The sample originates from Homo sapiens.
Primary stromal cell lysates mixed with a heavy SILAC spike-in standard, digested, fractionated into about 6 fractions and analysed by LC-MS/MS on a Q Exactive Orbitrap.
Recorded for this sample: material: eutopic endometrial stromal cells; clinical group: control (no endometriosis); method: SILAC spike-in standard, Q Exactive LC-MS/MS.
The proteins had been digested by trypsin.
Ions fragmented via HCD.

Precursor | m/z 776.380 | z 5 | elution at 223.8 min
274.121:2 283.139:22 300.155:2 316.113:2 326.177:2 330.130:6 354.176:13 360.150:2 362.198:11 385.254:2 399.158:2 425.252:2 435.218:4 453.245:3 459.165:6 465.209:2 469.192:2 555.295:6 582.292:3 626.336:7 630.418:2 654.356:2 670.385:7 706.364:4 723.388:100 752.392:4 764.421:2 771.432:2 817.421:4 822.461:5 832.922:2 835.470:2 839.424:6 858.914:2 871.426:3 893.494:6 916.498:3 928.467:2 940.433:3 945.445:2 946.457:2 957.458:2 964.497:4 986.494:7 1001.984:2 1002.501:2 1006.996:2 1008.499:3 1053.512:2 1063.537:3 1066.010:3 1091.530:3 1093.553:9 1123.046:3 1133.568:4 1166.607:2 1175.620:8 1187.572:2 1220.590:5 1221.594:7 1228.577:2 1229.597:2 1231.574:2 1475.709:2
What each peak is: y5 = 555.295 | y6 +A = 626.336 | y7 +P = 723.388 | y7++ = 362.198 | y8 +V = 822.461 | y9 +A = 893.494 | y12 +PGQ = 1175.620 | y21++ = 1133.568 | y26+++ = 964.497 | b3 +AEE = 330.130 | b4 +E = 459.165 | b11 = 1228.577 | y7-NH3 = 706.364 | internal QPG = 283.139 | internal LDA = 300.155 | internal DAE = 316.113 | internal PGQA = 354.176 | internal PGQAV = 453.245 | internal PTHE = 465.209
Match: AEEELDAEVLEVFHPTHEWQALQPGQAVPAGSHVR at M+1
Confidence: 0.55
Competing matches: AEEELDAEVLEVFHPTHEWQ[Deamidated]ALQPGQAVPAGSHVR - 0.20; AEEELDAEVLEVFHPTHEWQALQ[Deamidated]PGQAVPAGSHVR - 0.10
Protein: Nucleotide exchange factor SIL1 (SIL1, Q9H173)
Residues: 58-92
Taxon: Homo sapiens